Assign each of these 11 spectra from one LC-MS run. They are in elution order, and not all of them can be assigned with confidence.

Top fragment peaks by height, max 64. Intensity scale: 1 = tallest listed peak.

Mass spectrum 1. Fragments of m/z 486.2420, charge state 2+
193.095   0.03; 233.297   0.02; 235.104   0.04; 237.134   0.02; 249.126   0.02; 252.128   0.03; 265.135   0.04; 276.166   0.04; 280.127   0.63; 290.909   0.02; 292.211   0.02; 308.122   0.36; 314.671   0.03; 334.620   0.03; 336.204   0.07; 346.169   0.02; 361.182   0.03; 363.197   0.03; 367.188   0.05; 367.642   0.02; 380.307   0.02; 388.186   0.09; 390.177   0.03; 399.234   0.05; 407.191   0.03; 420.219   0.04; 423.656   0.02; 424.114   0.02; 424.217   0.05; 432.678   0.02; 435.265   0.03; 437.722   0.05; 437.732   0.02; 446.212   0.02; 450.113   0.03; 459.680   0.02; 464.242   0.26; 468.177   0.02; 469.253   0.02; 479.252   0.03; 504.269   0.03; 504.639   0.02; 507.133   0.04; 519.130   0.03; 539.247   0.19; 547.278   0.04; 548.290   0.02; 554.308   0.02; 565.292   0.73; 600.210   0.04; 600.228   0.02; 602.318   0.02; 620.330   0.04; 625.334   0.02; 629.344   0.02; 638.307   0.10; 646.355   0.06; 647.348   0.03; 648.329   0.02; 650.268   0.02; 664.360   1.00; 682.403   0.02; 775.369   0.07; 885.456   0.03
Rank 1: [Carbamidomethyl]-SYVTTSTR
Assignment confidence: 0.65
Peak labels: 276.166: y2 | 363.197: y3 | 464.242: y4 | 565.292: y5 | 664.360: y6 | 308.122: b2 | 407.191: b3 | 346.169: y3-NH3 | 547.278: y5-H2O | 646.355: y6-H2O | 280.127: a2

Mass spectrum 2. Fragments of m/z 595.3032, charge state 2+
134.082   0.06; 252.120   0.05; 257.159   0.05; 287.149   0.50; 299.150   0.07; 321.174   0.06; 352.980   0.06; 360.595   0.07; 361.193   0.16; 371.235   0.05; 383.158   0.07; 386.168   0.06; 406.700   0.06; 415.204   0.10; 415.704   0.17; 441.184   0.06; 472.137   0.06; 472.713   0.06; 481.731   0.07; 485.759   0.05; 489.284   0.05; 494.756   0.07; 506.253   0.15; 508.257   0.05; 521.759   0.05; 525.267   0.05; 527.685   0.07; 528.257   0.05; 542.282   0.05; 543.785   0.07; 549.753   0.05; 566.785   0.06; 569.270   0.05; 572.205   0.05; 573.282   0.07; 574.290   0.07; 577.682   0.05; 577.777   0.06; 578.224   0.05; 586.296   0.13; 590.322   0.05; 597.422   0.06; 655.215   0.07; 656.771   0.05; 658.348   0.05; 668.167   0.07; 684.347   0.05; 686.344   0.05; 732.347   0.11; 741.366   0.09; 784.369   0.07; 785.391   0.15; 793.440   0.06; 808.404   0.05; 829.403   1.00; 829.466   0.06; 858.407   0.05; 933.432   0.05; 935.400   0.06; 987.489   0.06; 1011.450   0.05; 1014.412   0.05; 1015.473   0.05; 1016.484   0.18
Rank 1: [Carbamidomethyl]-FRPPETTER
Assignment confidence: 0.40
Peak labels: 506.253: y4 | 732.347: y6 | 829.403: y7 | 415.204: y7++ | 361.193: b2 | 684.347: b5 | 785.391: b6 | 1015.473: b8 | 987.489: a8 | 586.296: parent-H2O++

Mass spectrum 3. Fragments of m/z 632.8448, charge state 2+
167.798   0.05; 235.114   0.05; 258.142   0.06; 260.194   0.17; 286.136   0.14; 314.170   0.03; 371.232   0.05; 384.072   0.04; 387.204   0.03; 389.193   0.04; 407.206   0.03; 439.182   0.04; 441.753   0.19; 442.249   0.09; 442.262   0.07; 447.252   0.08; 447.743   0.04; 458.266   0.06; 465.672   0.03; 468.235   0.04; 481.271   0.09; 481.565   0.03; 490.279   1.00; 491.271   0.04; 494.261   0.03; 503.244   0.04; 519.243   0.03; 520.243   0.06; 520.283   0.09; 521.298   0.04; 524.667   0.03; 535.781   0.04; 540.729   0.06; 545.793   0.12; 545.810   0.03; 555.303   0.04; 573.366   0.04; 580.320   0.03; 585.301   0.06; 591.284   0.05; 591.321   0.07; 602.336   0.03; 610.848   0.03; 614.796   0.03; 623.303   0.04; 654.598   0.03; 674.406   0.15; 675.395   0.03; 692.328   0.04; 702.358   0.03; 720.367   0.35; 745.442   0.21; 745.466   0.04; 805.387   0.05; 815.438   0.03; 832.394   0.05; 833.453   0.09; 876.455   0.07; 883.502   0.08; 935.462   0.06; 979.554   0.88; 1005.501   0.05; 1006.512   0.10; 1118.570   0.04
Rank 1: [Carbamidomethyl]-VEPHATIAEIK
Assignment confidence: 0.65
Also possible: VE[Carbamidomethyl]PHATIAEIK - 0.10
The site of the modification is ambiguous.
Peak labels (top candidate): 260.194: y2 | 573.366: y5 | 674.406: y6 | 745.442: y7 | 441.753: y8++ | 979.554: y9 | 490.279: y9++ | 286.136: b2 | 520.243: b4 | 591.284: b5 | 692.328: b6 | 876.455: b8 | 1005.501: b9 | 503.244: b9++ | 1118.570: b10 | 371.232: y3-H2O | 442.262: y4-H2O | 481.271: y9-H2O++ | 545.793: y10-H2O++ | 258.142: a2 | 314.170: internal-IAE | 520.283: internal-PHATI | 591.321: internal-PHATIA

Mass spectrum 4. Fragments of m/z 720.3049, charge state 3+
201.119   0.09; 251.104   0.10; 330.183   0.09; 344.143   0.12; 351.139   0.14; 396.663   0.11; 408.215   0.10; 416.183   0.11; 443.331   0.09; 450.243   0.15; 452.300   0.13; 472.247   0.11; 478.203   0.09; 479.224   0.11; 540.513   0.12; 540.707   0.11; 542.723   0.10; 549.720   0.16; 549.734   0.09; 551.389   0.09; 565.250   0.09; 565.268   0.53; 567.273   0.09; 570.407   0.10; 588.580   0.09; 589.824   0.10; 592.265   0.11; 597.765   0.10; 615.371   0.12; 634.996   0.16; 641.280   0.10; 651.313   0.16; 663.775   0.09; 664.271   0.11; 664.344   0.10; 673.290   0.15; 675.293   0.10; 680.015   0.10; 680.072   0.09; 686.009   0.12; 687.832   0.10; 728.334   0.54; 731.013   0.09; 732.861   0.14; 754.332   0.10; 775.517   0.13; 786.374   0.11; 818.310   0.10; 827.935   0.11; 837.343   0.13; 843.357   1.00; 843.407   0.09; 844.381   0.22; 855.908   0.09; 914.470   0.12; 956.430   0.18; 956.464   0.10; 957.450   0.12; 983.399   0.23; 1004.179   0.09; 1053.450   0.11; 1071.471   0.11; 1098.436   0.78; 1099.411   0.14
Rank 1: [Carbamidomethyl]-SAAEMYGSSFDLDYDFQR
Assignment confidence: 0.30
Peak labels: 450.243: y3 | 565.268: y4 | 728.334: y5 | 843.357: y6 | 956.464: y7 | 1071.471: y8 | 416.183: b4 | 1053.450: y8-H2O | 344.143: internal-DLD

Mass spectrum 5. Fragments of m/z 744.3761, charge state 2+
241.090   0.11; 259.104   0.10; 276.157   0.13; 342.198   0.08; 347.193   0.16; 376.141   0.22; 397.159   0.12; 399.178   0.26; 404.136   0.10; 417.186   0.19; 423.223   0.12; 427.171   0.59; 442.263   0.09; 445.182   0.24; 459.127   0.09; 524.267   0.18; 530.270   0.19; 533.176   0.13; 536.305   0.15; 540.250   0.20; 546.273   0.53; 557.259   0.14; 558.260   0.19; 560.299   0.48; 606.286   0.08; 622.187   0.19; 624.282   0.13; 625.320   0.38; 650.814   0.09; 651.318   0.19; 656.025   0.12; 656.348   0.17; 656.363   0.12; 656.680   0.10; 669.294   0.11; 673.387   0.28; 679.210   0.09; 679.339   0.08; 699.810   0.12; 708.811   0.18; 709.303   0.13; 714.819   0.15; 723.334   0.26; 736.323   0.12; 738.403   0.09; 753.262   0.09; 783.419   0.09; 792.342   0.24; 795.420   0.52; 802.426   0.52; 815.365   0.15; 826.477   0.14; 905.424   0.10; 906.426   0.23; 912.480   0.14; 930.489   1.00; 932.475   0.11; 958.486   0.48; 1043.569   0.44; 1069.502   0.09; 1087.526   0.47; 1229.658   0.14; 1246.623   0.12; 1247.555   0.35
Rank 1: [Carbamidomethyl]-GGSWIQEINVAEK
Assignment confidence: 0.65
Peak labels: 276.157: y2 | 347.193: y3 | 560.299: y5 | 673.387: y6 | 802.426: y7 | 930.489: y8 | 1043.569: y9 | 1229.658: y10 | 259.104: b3 | 445.182: b4 | 558.260: b5 | 815.365: b7 | 656.363: y6-NH3 | 912.480: y8-H2O | 241.090: b3-H2O | 427.171: b4-H2O | 540.250: b5-H2O | 669.294: b6-NH3 | 417.186: a4 | 530.270: a5

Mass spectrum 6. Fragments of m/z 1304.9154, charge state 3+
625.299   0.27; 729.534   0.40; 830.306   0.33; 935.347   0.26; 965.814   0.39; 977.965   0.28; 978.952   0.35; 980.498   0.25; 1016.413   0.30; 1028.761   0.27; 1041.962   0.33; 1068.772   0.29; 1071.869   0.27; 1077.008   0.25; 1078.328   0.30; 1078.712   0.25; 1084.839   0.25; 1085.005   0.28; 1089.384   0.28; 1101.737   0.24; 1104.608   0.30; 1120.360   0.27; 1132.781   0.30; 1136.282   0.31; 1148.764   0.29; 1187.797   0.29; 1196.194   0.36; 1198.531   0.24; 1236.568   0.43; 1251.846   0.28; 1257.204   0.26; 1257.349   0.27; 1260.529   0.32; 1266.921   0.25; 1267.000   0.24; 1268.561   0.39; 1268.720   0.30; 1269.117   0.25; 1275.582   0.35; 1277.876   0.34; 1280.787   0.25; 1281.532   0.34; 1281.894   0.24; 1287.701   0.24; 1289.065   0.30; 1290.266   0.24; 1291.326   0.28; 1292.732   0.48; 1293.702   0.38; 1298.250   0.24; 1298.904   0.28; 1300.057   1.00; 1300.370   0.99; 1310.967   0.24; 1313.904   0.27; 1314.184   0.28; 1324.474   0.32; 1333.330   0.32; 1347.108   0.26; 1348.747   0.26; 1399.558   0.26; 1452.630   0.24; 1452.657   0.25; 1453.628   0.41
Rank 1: not identified

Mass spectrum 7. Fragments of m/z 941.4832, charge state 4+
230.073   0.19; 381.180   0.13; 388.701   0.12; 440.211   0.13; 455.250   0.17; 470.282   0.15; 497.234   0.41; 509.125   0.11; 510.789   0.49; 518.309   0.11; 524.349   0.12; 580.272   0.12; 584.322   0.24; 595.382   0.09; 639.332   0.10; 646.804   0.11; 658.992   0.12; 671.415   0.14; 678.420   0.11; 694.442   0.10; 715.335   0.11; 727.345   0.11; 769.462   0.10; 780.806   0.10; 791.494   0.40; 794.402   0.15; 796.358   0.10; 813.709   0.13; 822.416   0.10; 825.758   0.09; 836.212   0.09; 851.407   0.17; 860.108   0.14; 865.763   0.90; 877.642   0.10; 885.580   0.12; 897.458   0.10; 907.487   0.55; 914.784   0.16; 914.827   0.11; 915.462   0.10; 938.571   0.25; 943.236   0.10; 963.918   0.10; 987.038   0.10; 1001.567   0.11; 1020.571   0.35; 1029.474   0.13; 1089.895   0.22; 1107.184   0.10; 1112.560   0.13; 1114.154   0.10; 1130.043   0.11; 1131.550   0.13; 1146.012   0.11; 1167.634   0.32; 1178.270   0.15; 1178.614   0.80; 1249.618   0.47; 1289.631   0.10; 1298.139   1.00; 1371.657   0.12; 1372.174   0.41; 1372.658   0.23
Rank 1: unassigned

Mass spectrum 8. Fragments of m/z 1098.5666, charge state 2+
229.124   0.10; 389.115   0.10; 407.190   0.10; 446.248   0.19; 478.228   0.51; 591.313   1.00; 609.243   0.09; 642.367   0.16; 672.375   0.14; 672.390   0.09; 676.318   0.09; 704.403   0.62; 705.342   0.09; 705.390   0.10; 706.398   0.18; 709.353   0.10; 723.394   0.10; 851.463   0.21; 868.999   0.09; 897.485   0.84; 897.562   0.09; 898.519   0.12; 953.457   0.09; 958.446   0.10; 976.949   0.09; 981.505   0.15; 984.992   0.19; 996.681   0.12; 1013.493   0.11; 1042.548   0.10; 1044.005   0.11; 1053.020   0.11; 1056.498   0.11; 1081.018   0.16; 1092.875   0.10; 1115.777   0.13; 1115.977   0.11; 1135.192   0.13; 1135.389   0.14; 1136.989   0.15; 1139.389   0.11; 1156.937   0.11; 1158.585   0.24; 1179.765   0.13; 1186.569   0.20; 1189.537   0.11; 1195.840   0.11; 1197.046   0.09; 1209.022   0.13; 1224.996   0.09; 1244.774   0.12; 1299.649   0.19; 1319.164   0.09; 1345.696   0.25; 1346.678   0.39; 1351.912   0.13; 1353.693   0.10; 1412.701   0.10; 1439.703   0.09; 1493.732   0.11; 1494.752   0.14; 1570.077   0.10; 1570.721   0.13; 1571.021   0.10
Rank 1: [Carbamidomethyl]-VSYALLFGDYLPQNIQAAR
Assignment confidence: 0.40
Peak labels: 672.375: y6 | 897.485: y8 | 1345.696: y12 | 407.190: b3 | 478.228: b4 | 591.313: b5 | 704.403: b6 | 851.463: b7 | 1186.569: b10 | 1299.649: b11 | 1158.585: a10

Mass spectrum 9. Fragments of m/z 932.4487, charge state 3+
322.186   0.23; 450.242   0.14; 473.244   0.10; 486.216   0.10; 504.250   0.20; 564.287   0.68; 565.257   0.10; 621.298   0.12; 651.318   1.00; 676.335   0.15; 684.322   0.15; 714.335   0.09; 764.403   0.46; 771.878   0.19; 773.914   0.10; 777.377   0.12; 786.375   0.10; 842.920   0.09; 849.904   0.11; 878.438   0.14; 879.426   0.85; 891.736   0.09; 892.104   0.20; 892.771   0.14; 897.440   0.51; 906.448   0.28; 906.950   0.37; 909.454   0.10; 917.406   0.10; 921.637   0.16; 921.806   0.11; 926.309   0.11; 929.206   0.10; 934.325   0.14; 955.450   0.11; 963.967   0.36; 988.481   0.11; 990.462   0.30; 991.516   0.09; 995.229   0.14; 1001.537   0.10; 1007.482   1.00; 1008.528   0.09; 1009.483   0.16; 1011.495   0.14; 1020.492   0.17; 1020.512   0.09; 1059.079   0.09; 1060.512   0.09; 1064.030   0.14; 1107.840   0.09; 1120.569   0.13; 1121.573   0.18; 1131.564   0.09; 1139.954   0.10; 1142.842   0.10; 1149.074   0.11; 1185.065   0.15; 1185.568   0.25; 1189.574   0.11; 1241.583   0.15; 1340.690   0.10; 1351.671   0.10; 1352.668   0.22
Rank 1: [Carbamidomethyl]-ELADDITAMDTLVTELQDLSNQFR
Assignment confidence: 0.35
Peak labels: 322.186: y2 | 450.242: y3 | 564.287: y4 | 651.318: y5 | 764.403: y6 | 879.426: y7 | 1007.482: y8 | 504.250: y8++ | 1120.569: y9 | 486.216: b4 | 714.335: b6 | 990.462: y8-NH3

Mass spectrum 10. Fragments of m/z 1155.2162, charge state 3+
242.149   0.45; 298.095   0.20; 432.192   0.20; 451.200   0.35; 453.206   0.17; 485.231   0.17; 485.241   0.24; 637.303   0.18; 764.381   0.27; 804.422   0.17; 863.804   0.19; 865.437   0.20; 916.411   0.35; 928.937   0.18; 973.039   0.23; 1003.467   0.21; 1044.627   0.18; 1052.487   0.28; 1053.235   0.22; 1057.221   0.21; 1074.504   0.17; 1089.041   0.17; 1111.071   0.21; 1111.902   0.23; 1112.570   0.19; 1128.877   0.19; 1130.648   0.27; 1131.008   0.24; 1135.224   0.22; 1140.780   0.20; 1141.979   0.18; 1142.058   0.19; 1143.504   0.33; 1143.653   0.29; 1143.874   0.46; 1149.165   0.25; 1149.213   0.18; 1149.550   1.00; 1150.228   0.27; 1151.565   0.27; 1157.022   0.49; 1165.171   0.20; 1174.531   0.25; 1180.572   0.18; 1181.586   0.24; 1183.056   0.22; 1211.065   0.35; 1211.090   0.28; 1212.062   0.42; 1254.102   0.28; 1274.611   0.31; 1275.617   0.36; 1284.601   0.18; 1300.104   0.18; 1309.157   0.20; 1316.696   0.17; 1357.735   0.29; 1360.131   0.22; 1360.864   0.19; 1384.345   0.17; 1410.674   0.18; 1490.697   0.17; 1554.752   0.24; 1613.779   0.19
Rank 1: [Carbamidomethyl]-LADQC[Carbamidomethyl]TGLQGFLVFHSFGGGTGSGFTSLLM[Oxidation]ER
Assignment confidence: 0.40
Peak labels: 451.200: y3 | 865.437: y7 | 928.937: y18++ | 1274.611: y24++ | 242.149: b2 | 485.231: b4 | 916.411: b8 | 1300.104: b25++ | 1410.674: y14-H2O | 1149.213: parent-H2O+++ | 1149.550: parent-NH3+++ | 432.192: internal-C[Carbamidomethyl]TGL

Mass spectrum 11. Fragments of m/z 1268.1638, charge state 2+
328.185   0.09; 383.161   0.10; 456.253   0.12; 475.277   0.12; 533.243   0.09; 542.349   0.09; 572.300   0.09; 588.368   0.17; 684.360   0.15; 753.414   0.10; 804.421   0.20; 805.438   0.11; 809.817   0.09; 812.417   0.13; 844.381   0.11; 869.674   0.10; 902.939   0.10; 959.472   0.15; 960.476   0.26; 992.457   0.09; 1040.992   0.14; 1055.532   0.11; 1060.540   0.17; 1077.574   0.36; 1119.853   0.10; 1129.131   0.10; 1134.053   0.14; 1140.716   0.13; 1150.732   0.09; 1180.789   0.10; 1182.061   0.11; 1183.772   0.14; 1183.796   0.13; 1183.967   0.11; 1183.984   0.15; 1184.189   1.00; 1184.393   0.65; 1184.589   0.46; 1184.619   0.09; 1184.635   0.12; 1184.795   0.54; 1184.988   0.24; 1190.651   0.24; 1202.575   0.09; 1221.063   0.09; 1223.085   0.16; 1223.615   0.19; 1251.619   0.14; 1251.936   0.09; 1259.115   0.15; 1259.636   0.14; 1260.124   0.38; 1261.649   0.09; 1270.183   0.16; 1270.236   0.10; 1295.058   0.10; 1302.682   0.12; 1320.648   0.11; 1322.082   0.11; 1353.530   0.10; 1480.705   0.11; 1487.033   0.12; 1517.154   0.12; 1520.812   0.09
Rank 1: [Carbamidomethyl]-LVEGLDQFTGEVISSVSELQSLK
Assignment confidence: 0.40
Peak labels: 588.368: y5 | 1077.574: y10 | 1190.651: y11 | 456.253: b4 | 684.360: b6 | 812.417: b7 | 959.472: b8 | 1060.540: b9 | 1259.636: parent-NH3++

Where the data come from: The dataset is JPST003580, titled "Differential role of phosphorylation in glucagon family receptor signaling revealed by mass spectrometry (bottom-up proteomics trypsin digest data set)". The sample comes from Homo sapiens. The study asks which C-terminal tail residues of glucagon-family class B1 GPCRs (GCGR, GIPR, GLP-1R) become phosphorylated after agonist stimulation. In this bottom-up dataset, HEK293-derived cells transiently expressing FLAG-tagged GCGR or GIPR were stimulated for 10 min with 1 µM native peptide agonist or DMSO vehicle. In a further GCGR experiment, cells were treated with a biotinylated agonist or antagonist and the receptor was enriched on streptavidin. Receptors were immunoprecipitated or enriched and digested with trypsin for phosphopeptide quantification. Experimental condition: strain: FreeStyle 293-F; material: cells; treatment: vehicle (DMSO); time: 10 min. The peptides result from digestion with trypsin.